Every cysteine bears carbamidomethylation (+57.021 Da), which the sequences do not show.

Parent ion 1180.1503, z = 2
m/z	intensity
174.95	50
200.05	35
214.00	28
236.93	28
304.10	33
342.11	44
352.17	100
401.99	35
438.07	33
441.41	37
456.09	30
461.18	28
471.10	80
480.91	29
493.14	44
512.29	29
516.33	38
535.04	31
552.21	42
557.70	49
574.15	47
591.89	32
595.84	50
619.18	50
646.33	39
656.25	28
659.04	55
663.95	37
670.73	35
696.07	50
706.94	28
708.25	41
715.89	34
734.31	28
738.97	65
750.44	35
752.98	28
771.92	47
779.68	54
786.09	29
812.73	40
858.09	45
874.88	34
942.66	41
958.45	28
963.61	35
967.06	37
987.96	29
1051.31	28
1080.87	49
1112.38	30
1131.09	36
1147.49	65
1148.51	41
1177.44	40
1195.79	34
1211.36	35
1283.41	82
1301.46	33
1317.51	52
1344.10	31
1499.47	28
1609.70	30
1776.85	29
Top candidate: LIDEIPILAVAAM[Oxidation]FAEGTTVIR (0.60)
Neutral mass: 2358.286 Da
Annotated peaks: 174.95 -> y1+ +R | 646.33 -> y6+ | 1211.36 -> y11+ | 342.11 -> b3+ +LID | 471.10 -> b4+ +E

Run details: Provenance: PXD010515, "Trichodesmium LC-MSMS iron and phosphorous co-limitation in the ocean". Biological source: Trichodesmium erythraeum IMS101. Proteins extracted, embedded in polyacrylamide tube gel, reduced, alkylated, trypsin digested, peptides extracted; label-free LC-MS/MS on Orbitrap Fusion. Sample conditions: strain: IMS101. Enzyme used for proteolysis: trypsin. Mass spectrometer used: Orbitrap Fusion. Fragment m/z values are accurate only to about 0.5.